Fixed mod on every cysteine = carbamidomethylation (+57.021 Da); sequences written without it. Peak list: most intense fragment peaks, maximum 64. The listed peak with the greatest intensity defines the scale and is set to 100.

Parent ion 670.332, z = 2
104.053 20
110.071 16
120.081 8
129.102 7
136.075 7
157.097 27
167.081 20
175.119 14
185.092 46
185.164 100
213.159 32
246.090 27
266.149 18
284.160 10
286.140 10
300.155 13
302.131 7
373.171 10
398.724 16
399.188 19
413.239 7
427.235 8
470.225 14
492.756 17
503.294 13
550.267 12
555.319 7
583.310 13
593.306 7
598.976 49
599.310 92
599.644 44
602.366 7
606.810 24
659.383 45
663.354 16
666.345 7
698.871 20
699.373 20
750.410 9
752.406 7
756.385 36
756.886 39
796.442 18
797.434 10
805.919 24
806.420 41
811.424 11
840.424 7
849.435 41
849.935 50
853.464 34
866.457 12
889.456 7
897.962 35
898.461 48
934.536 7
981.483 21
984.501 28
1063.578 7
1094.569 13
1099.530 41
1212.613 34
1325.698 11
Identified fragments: 666.345 (y6); 866.457 (y8 +SL); 981.483 (y9 +D); 1094.569 (y10 +I); 246.090 (b2 +MN); 129.102 (y1-H2O); 849.435 (y8-NH3); 104.053 (immonium M); 120.081 (immonium F)
Peptide matches: {"MNIDSLFDLSGK": "highly likely"}
PTMs: none | Theoretical neutral mass: 1338.6490 Da | Intensity explained: 11% | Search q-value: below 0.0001
Likely co-fragmented peptide: LVPSVDALLDMGHGVNLTR (3+), giving 175.119 (y1); 213.159 (b2); 503.294 (y4); 659.383 (y6); 796.442 (y7); 853.464 (y8); 984.501 (y9); 1099.530 (y10); 1212.613 (y11); 1325.698 (y12)

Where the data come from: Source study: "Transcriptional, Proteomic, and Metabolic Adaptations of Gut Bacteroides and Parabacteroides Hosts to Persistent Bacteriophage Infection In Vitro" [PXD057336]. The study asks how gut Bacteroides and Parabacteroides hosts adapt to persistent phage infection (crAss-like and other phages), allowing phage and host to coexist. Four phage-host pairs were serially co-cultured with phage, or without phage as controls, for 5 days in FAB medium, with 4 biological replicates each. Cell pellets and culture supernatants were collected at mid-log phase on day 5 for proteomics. Peptides were produced with trypsin as the protease. Instrument used: Orbitrap Exploris 480. Fragmentation used: HCD.